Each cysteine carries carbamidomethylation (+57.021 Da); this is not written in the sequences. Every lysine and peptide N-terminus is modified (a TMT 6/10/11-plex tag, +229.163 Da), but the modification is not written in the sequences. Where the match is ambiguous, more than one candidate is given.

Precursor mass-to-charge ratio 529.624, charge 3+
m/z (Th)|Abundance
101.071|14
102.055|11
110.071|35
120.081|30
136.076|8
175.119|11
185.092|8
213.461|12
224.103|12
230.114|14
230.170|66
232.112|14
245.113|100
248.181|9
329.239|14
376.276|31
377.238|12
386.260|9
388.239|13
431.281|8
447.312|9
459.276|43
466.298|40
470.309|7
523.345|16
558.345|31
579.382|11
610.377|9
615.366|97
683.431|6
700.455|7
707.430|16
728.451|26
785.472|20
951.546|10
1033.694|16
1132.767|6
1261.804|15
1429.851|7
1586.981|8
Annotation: {"y2 +PE": 245.11, "b2 +AS": 388.24, "b3 +A": 459.28, "b4 +V": 558.35, "b5 +G": 615.37, "b6 +I": 728.45, "b7 +G": 785.47, "a3": 431.28, "a6": 700.46, "int TQ": 230.11, "imm Q": 101.07, "imm E": 102.06, "intact tag": 230.17}
Proposed peptide: ASAVGIGTTQVQPE
Match confidence: 0.99
Elemental formula: C65[13C]4H116N17[15N]O24 | Calculated mass: 1585.8514 Da | Cleavages seen: 7 of 13 | Protein: MICOS complex subunit MIC60 (IMMT, Q16891) | Protein positions: 745-758 | Neutral mass: 1585.850 Da | Peptide ends: one end was not made by the enzyme

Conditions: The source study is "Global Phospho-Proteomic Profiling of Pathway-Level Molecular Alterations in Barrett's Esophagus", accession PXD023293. Source species: Homo sapiens. Sample conditions: material: esophageal biopsy; multiplexed: Barrett's esophagus, paired adjacent normal and non-Barrett's control biopsies. Digestion of the proteins employed trypsin. The mass spectrometer used for acquisition was Q Exactive HF-X. Fragment peaks have been charge-reduced to 1+ wherever their charge could be determined.